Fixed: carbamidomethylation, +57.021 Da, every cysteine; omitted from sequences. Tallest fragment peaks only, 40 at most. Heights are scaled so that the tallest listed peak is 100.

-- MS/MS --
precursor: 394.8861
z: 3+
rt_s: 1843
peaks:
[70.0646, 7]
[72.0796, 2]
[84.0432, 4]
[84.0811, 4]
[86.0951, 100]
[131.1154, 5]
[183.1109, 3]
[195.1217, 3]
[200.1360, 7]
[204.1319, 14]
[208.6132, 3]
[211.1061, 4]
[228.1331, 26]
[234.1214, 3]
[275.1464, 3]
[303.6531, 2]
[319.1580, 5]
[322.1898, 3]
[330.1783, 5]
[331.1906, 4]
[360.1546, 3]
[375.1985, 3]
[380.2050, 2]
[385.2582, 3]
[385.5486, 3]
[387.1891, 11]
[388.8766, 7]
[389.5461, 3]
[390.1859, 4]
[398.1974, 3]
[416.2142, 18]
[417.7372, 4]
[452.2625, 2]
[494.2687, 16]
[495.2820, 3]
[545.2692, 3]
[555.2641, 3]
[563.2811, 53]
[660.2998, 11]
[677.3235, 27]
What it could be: none found
Precursor neutral mass: 1181.636 Da

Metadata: The sample was sourced from Morus alba. Sample conditions: material: suspension culture cells; extract: total protein, phenol extraction, tryptic digest. The digest was prepared with trypsin. Acquisition details: instrument 6550 iFunnel Q-TOF LC/MS, fragmentation CID.